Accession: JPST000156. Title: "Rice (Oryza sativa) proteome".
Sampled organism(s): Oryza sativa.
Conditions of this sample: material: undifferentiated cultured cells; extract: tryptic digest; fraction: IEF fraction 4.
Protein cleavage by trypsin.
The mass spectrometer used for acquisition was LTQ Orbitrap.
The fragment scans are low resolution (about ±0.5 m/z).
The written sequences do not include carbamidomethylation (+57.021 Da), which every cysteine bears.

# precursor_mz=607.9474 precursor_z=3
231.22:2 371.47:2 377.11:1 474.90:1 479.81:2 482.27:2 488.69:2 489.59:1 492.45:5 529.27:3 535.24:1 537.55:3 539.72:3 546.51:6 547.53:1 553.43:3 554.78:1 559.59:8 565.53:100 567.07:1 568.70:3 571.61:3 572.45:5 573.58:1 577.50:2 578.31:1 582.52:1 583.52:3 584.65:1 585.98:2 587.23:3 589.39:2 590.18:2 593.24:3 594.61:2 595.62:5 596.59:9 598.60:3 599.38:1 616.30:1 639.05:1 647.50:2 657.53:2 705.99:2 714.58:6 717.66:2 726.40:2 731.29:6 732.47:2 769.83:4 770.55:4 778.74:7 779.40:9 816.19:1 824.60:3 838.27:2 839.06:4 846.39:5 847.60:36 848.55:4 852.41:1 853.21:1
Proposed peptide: KHENGICHDDSSAPVR
ID confidence: confident, 99%
Precursor mass error: -1.1 ppm; Bond coverage: 8 of 15; Precursor neutral mass: 1820.820 Da
Assignments: 565.53 [y(15)+++], 847.60 [y(15)++], 559.59 [y(15)-H2O+++ or y(15)-NH3+++], 778.74 [y(14)++], 731.29 [y(7)], 572.45 [y(10)++], 846.39 [y(8)], 529.27 [y(5)], 726.40 [b(13)++], 657.53 [y(12)++], 732.47 [y(7) 13C]